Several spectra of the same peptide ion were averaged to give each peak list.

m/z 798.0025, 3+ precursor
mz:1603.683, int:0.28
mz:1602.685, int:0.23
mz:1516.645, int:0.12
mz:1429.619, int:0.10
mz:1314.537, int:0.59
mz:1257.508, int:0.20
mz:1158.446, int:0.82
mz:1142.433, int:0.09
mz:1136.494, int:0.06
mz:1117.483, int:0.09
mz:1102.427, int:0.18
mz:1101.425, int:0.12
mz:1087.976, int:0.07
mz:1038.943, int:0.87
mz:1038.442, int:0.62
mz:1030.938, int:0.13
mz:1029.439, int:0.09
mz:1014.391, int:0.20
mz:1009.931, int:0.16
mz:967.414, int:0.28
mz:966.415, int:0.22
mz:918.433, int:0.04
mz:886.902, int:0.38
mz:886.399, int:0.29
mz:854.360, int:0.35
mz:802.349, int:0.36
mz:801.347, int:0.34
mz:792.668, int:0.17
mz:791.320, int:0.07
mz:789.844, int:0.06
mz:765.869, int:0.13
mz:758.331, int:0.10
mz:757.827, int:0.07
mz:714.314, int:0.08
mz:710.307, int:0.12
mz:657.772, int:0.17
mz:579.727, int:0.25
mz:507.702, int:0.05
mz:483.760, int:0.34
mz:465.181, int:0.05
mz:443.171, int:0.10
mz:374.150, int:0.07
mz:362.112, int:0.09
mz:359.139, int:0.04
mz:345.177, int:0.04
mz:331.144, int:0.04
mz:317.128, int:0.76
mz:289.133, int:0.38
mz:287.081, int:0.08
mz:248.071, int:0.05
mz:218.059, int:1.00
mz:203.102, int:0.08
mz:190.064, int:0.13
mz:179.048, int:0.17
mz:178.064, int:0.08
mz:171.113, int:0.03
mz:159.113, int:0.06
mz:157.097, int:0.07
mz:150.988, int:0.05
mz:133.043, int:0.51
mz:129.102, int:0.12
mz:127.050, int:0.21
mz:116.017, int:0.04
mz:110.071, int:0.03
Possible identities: {"C[+57.0215]GVGSC[+57.0215]GISSLGVGSC[+57.0215]GSSC[+57.0215]RKC[+57.0215]": "99%"}
Modifications: carbamidomethylation on C1, carbamidomethylation on C6, carbamidomethylation on C16, carbamidomethylation on C20 and carbamidomethylation on C23; Elemental formula: C89H154N32O35S5; Monoisotopic mass: 2390.9858 Da; Share of listed intensity explained: 75%; Species: Homo sapiens
Interpreted peaks:
internal-GV-28 129.102
a1 133.043
internal-GV 157.097
internal-GI 171.113
y1 179.048
a2 190.064
b2 218.059
internal-SC[+57.0215] 248.071
a3 289.133
b3 317.128
internal-C[+57.0215]GI 331.144
internal-GISS 345.177
internal-GSC[+57.0215]G 362.112
b4 374.150
b5-18 443.171
y8^2 507.702
y10^2 579.727
y12^2 657.772
y5 710.307
y13^2 714.314
y14^2 757.827
y14^2 isotope 758.331
b8 791.320
y15^2 801.347
y7 854.360
y17^2 886.399
y17^2 isotope 886.902
y18^2 966.415
y19^2 1009.931
y8 1014.391
y20-18^2 1029.439
y20^2 1038.442
y20^2 isotope 1038.943
y21^2 1087.976
y9 1101.425
b12-18 1117.483
y10 1158.446
y11 1257.508
y12 1314.537

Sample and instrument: Source species: Homo sapiens. Fragmentation used: HCD.